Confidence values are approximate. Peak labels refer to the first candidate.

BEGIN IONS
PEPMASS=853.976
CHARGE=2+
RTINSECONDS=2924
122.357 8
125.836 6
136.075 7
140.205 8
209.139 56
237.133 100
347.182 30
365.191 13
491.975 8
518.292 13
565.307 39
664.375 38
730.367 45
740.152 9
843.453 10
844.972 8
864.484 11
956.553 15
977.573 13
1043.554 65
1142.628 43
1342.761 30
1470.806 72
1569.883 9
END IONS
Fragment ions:
y4 518.292
y6 +PD 730.367
y7 +I 843.453
y9 +SL 1043.554
y10 +V 1142.628
y12 +SL 1342.761
y13 +Q 1470.806
y14 +V 1569.883
b2 +HV 237.133
b3 +Q 365.191
b5 +SL 565.307
b6 +V 664.375
b8 +SL 864.484
b9 +I 977.573
b3-H2O 347.182
a2 209.139
precursor-H2O²⁺ 844.972
Matches:
1) HVQSLVSLIPDETLR (confident, 99%)
Calculated mass: 1705.9363 Da; Order taken from the database: S4-L5, S7-L8, P10-D11, E12-R15

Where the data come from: Sample conditions: organism: Tityus metuendus; material: crude soluble venom; extract: multi-enzymatic limited digestion (trypsin, Glu-C, chymotrypsin); method: nanoLC-MS/MS, Q Exactive Plus, positive mode, DDA Top12. How were the ions fragmented? By HCD.